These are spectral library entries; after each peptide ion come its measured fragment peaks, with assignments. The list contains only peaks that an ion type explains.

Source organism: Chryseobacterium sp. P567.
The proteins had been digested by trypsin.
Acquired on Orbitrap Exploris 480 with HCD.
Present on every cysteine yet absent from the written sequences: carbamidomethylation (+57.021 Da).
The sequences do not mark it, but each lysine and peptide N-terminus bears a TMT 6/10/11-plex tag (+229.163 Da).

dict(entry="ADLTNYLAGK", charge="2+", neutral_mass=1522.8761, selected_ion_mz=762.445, peaks=[(230.170,0.866,"whole tag"),(273.212,0.150,"a1"),(301.207,0.227,"b1"),(376.276,0.301,"y1"),(416.234,1.000,"b2"),(433.297,0.497,"y2"),(501.324,0.058,"a3"),(504.334,0.573,"y3"),(529.318,0.325,"b3"),(617.418,0.369,"y4"),(630.366,0.247,"b4"),(716.417,0.063,"a5"),(744.408,0.464,"b5"),(753.439,0.167,"precursor-H2O(2+)"),(753.933,0.307,"precursor-NH3(2+)"),(780.481,0.209,"y5"),(879.477,0.241,"a6"),(894.523,0.288,"y6"),(907.471,0.450,"b6"),(992.565,0.056,"a7"),(995.572,0.274,"y7"),(1020.555,0.391,"b7"),(1091.593,0.288,"b8"),(1108.656,0.312,"y8"),(1148.613,0.093,"b9"),(1223.682,0.180,"y9")])
ID confidence: confident, 99%

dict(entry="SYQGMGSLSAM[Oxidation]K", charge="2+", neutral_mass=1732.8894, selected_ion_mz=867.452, peaks=[(230.170,0.170,"whole tag"),(289.207,0.020,"a1"),(317.202,0.063,"b1"),(376.275,0.063,"y1"),(452.270,0.031,"a2"),(459.312,0.034,"y2-CH4SO"),(480.265,0.047,"b2"),(530.351,0.026,"y3-CH4SO"),(580.329,0.023,"a3"),(608.323,0.066,"b3"),(617.381,0.048,"y4-CH4SO"),(665.345,0.040,"b4"),(730.465,0.021,"y5-CH4SO"),(768.390,0.029,"a5"),(796.385,0.042,"b5"),(835.451,1.000,"precursor-CH4SO(2+)"),(853.406,0.025,"b6"),(874.518,0.048,"y7-CH4SO"),(912.443,0.016,"a7"),(940.439,0.040,"b7"),(1053.523,0.034,"b8"),(1062.579,0.055,"y9-CH4SO"),(1140.554,0.033,"b9"),(1190.639,0.025,"y10-CH4SO"),(1211.592,0.031,"b10"),(1294.635,0.018,"b11-CH4SO"),(1353.697,0.020,"y11-CH4SO")])
ID confidence: confident, 99%

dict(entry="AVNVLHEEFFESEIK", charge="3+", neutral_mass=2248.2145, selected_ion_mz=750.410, peaks=[(110.071,0.961,"imm H"),(120.081,0.202,"imm F"),(230.170,0.521,"whole tag"),(267.109,0.102,"int. HE"),(376.276,1.000,"y1"),(432.269,0.464,"b6(2+)"),(489.360,0.307,"y2"),(496.790,0.502,"b7(2+)"),(514.319,0.293,"b3"),(561.311,0.729,"b8(2+)"),(585.392,0.116,"a4"),(613.387,0.573,"b4"),(618.402,0.127,"y3"),(634.845,0.233,"b9(2+)"),(705.434,0.384,"y4"),(726.471,0.880,"b5"),(834.476,0.283,"y5"),(981.545,0.280,"y6"),(1128.612,0.190,"y7"),(1257.656,0.123,"y8"),(1386.698,0.118,"y9")])
ID confidence: confident, 99%